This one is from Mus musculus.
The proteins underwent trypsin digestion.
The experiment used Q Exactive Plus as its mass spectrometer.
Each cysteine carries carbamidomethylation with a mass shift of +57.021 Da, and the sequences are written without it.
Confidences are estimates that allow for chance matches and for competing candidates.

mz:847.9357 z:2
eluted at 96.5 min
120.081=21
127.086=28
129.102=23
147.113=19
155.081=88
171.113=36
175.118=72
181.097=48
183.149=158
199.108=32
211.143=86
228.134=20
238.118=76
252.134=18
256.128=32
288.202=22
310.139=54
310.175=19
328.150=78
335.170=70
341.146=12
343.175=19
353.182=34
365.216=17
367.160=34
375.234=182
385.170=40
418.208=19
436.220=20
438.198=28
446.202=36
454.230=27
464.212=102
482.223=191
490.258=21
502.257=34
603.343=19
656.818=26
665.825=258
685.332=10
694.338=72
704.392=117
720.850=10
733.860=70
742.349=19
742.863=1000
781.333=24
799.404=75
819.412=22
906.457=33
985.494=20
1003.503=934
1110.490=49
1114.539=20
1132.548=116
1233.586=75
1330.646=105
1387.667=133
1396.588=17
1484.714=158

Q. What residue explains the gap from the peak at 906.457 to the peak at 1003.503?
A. The separation is 97.046, consistent with proline (P) at residue mass 97.053.

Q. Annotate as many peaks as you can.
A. 127.09 int PG-CO; 155.08 int PG; 171.11 int PT-CO; 175.12 y1+; 181.10 int PT-H2O; 183.15 a2+; 199.11 int PT; 211.14 b2+; 238.12 int GPT-H2O; 252.13 int PGP; 256.13 int GPT; 288.20 y2+; 310.14 int PTE-H2O; 328.15 int PTE; 353.18 int PGPT; 365.22 b4+; 375.23 y3+; 385.17 int GPTE; 482.22 int PGPTE; 490.26 y4+; 502.26 y9++; 603.34 y5+; 656.82 y12-H2O++; 665.83 y12++; 685.33 y13-H2O++; 694.34 y13++; 704.39 y6+; 733.86 y14-H2O++; 742.86 y14++; 799.40 y15++; 819.41 y7+; 906.46 y8+; 985.49 y9-H2O+; 1003.50 y9+; 1114.54 y10-H2O+; 1132.55 y10+; 1233.59 y11+; 1330.65 y12+; 1387.67 y13+; 1484.71 y14+

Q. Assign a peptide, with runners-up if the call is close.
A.
1. PLPGPTEPSDTLDSIR: high

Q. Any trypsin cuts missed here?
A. No missed cleavages.

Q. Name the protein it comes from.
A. Smoothelin (Smtn, Q921U8), residues 265 to 280.

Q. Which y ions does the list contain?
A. y1, y2, y3, y4, y5, y6, y7, y8, y9, y10, y11, y12, y13, y14 and y15.